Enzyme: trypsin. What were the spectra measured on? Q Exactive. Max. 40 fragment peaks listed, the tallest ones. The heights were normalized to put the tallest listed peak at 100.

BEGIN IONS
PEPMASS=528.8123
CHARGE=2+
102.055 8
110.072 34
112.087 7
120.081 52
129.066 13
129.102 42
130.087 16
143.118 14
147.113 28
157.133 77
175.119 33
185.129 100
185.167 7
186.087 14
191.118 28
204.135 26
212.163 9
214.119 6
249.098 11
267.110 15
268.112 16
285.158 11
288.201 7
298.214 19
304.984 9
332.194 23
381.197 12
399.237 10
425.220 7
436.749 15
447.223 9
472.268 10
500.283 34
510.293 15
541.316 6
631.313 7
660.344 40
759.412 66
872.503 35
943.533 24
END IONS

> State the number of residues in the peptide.
11 residues long.

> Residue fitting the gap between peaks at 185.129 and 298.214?
That is a gap of 113.085, so it matches leucine or isoleucine (L/I) (residue mass 113.084).

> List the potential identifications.
#1 IAIVGRN[Deamidated]GAGK (prob. 98%)

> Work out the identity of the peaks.
112.087 → immonium R-17
129.066 → internal GA
129.102 → y1-18
130.087 → y1-17
147.113 → y1
157.133 → a2
185.129 → b2
186.087 → internal GAG
204.135 → y2
298.214 → b3
332.194 → y4
436.749 → y9(2+)
447.223 → y5
472.268 → y10(2+)
660.344 → y7
759.412 → y8
872.503 → y9
943.533 → y10